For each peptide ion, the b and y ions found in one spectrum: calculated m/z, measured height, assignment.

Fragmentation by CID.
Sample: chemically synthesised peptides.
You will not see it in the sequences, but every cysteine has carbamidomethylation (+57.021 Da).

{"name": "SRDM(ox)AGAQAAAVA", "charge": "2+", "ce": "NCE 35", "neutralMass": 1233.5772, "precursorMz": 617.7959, "peaks": [[573.272, 100, "b12²⁺"], [523.738, 38, "b11²⁺"], [1046.468, 6, "b11"], [975.431, 4, "b10"], [488.219, 3, "b10²⁺"], [833.357, 2, "b8"], [904.394, 2, "b9"], [530.293, 1, "y6"], [577.240, 1, "b5"]]}

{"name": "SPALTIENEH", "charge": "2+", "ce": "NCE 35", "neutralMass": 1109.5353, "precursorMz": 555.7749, "peaks": [[742.337, 100, "y6"], [641.289, 48, "y5"], [528.205, 32, "y4"], [256.129, 28, "b3"], [369.213, 26, "b4"], [855.421, 23, "y7"], [512.259, 20, "y9²⁺"], [926.458, 18, "y8"], [470.261, 15, "b5"], [399.162, 9, "y3"], [185.092, 7, "b2"], [583.345, 7, "b6"], [712.388, 6, "b7"], [463.733, 4, "y8²⁺"], [955.473, 4, "b9"], [371.672, 3, "y6²⁺"], [285.119, 1, "y2"], [428.214, 1, "y7²⁺"]]}

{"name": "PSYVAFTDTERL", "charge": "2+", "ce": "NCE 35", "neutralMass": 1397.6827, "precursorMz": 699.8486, "peaks": [[952.473, 100, "y8"], [881.436, 84, "y7"], [634.301, 48, "b11²⁺"], [734.368, 48, "y6"], [518.261, 36, "b5"], [1051.542, 26, "y9"], [447.224, 20, "b4"], [665.329, 20, "b6"], [633.320, 19, "y5"], [348.155, 17, "b3"], [1214.605, 14, "y10"], [1301.637, 6, "y11"], [766.377, 5, "b7"], [288.203, 3, "y2"], [417.246, 3, "y3"], [607.806, 3, "y10²⁺"], [982.452, 2, "b9"], [1111.494, 2, "b10"]]}

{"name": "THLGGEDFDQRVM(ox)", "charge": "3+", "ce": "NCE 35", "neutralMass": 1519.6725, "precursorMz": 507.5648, "peaks": [[678.321, 100, "b12²⁺"], [628.786, 89, "b11²⁺"], [486.707, 63, "b9²⁺"], [664.308, 60, "y5"], [549.281, 47, "y4"], [429.193, 41, "b8²⁺"], [710.310, 35, "b7"], [406.192, 32, "y6²⁺"], [550.736, 29, "b10²⁺"], [421.223, 28, "y3"], [265.122, 25, "y2"], [332.658, 22, "y5²⁺"], [166.053, 16, "y1"], [857.379, 14, "b8"], [463.705, 11, "y7²⁺"], [595.283, 11, "b6"], [355.659, 10, "b7²⁺"], [275.144, 7, "y4²⁺"], [972.406, 5, "b9"], [466.241, 4, "b5"], [811.377, 3, "y6"], [239.114, 2, "b2"], [298.145, 2, "b6²⁺"], [352.198, 2, "b3"], [409.219, 2, "b4"], [556.737, 2, "y9²⁺"], [585.248, 2, "y10²⁺"], [641.790, 2, "y11²⁺"]]}

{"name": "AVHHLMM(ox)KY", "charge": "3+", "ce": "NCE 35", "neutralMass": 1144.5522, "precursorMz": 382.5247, "peaks": [[488.231, 100, "y7²⁺"], [419.701, 11, "y6²⁺"], [482.746, 11, "b8²⁺"], [171.113, 10, "b2"], [537.765, 10, "y8²⁺"], [351.172, 9, "y5²⁺"], [182.081, 7, "y1"], [445.231, 6, "b4"], [457.212, 6, "y3"], [279.661, 4, "b5²⁺"], [588.252, 4, "y4"], [345.181, 3, "b6²⁺"], [701.336, 3, "y5"], [308.172, 2, "b3"], [310.176, 2, "y2"], [418.699, 2, "b7²⁺"], [558.315, 2, "b5"], [836.391, 1, "b7"], [838.395, 1, "y6"]]}

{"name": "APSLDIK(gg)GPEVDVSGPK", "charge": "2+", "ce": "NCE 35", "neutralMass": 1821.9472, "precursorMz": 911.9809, "peaks": [[984.500, 100, "y10"], [839.462, 45, "b7"], [790.402, 40, "b15²⁺"], [1226.638, 34, "y11"], [927.478, 26, "y9"], [896.484, 11, "b8"], [597.324, 10, "b6"], [876.462, 10, "y16²⁺"], [1339.722, 10, "y12"], [484.240, 9, "b5"], [602.314, 9, "y6"], [487.287, 8, "y5"], [613.822, 7, "y11²⁺"], [784.420, 7, "y14²⁺"], [827.936, 7, "y15²⁺"], [1454.749, 6, "y13"], [388.219, 5, "y4"], [670.364, 5, "y12²⁺"], [727.878, 5, "y13²⁺"], [1221.647, 5, "b11"], [701.383, 4, "y7"], [1336.674, 4, "b12"], [1435.743, 3, "b13"], [301.187, 2, "y3"], [369.213, 2, "b4"], [838.928, 2, "b16²⁺"], [1522.775, 2, "b14"], [1654.865, 2, "y15"], [611.327, 1, "b11²⁺"], [830.425, 1, "y8"], [1122.579, 1, "b10"], [1579.796, 1, "b15"]]}

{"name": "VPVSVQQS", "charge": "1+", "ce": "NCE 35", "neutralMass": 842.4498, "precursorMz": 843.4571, "peaks": [[738.414, 100, "b7"], [610.356, 71, "b6"], [482.297, 24, "b5"], [744.389, 24, "y7"], [383.229, 16, "b4"], [548.267, 16, "y5"], [362.167, 15, "y3"], [296.197, 3, "b3"], [461.235, 3, "y4"], [647.336, 3, "y6"]]}

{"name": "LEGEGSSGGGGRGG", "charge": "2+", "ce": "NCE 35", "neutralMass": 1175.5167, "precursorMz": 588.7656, "peaks": [[934.397, 100, "y12"], [748.333, 86, "y10"], [467.702, 76, "y12²⁺"], [517.248, 45, "y7"], [604.280, 45, "y8"], [522.739, 31, "b12²⁺"], [243.134, 30, "b2"], [691.312, 22, "y9"], [429.198, 20, "b4"], [460.226, 20, "y6"], [532.224, 18, "y13²⁺"], [403.205, 11, "y5"], [877.376, 11, "y11"], [573.251, 9, "b6"], [300.155, 7, "b3"], [551.250, 7, "b13²⁺"], [346.183, 5, "y4"], [660.284, 5, "b7"], [774.326, 4, "b9"], [1063.440, 3, "y13"], [302.644, 2, "y8²⁺"], [374.670, 2, "y10²⁺"], [486.219, 2, "b5"], [289.162, 1, "y3"], [717.305, 1, "b8"], [831.348, 1, "b10"]]}

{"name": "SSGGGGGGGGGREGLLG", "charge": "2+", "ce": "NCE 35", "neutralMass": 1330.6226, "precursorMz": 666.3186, "peaks": [[628.803, 100, "b16²⁺"], [572.260, 69, "b15²⁺"], [579.286, 29, "y15²⁺"], [1143.514, 22, "b15"], [872.458, 17, "y10"], [815.437, 15, "y9"], [929.480, 13, "y11"], [758.416, 12, "y8"], [844.366, 11, "b12"], [986.501, 11, "y12"], [973.408, 9, "b13"], [550.776, 8, "y14²⁺"], [701.394, 8, "y7"], [515.719, 6, "b14²⁺"], [1043.523, 6, "y13"], [1030.430, 5, "b14"], [488.271, 4, "y5"], [644.373, 4, "y6"], [622.803, 3, "y16²⁺"], [460.179, 2, "b7"], [517.200, 2, "b8"], [522.265, 2, "y13²⁺"], [574.222, 2, "b9"], [631.243, 2, "b10"], [1100.544, 2, "y14"], [1157.566, 2, "y15"], [302.207, 1, "y3"], [346.136, 1, "b5"], [403.157, 1, "b6"], [487.208, 1, "b13²⁺"], [493.754, 1, "y12²⁺"]]}

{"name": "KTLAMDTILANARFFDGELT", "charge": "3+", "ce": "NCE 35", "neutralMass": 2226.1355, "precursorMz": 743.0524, "peaks": [[998.004, 100, "b18²⁺"], [1054.546, 44, "b19²⁺"], [904.972, 36, "b16²⁺"], [847.458, 32, "b15²⁺"], [1055.516, 22, "y9"], [1050.027, 20, "y19²⁺"], [933.483, 10, "b17²⁺"], [660.339, 8, "b6"], [700.390, 8, "b13²⁺"], [773.924, 8, "b14²⁺"], [622.339, 6, "b12²⁺"], [828.377, 4, "y7"], [233.150, 2, "y2"], [534.241, 2, "y5"], [681.309, 2, "y6"], [874.470, 2, "b8"]]}

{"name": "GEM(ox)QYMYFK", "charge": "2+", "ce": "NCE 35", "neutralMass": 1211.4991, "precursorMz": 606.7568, "peaks": [[513.725, 100, "y7²⁺"], [457.245, 36, "y3"], [588.285, 35, "y4"], [879.407, 20, "y6"], [751.348, 19, "y5"], [294.181, 15, "y2"], [756.269, 14, "b6"], [919.332, 13, "b7"], [1026.442, 13, "y7"], [578.246, 10, "y8²⁺"], [1066.401, 10, "b8"], [334.107, 7, "b3"], [625.229, 7, "b5"], [462.165, 4, "b4"], [187.071, 2, "b2"]]}

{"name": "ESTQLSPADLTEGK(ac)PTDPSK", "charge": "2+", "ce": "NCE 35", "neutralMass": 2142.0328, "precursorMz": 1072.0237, "peaks": [[1497.743, 100, "y14"], [644.325, 68, "y6"], [1584.775, 47, "y15"], [1499.722, 38, "b14"], [871.452, 23, "y8"], [1101.542, 20, "y10"], [1000.495, 14, "y9"], [1329.653, 13, "y12"], [1812.850, 13, "b17"], [1214.626, 12, "y11"], [331.198, 9, "y3"], [1697.859, 9, "y16"], [646.304, 8, "b6"], [1272.595, 7, "b12"], [814.430, 6, "y7"], [1042.505, 6, "b10"], [559.272, 5, "b5"], [446.225, 4, "y4"], [929.421, 4, "b9"], [1143.553, 4, "b11"], [913.463, 3, "y17²⁺"], [955.455, 3, "b18²⁺"], [1400.690, 3, "y13"], [749.375, 2, "y14²⁺"], [792.891, 2, "y15²⁺"], [963.986, 2, "y18²⁺"], [1007.502, 2, "y19²⁺"]]}

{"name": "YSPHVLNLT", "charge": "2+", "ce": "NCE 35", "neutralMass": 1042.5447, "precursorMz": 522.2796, "peaks": [[462.751, 100, "b8²⁺"], [924.494, 35, "b8"], [793.457, 31, "y7"], [697.367, 27, "b6"], [811.410, 22, "b7"], [440.748, 21, "y8²⁺"], [584.283, 15, "b5"], [485.214, 14, "b4"], [347.193, 12, "y3"], [460.277, 12, "y4"], [251.103, 10, "b2"], [233.150, 9, "y2"], [406.208, 8, "b7²⁺"], [397.232, 5, "y7²⁺"], [696.404, 5, "y6"], [559.345, 3, "y5"], [348.155, 2, "b3"]]}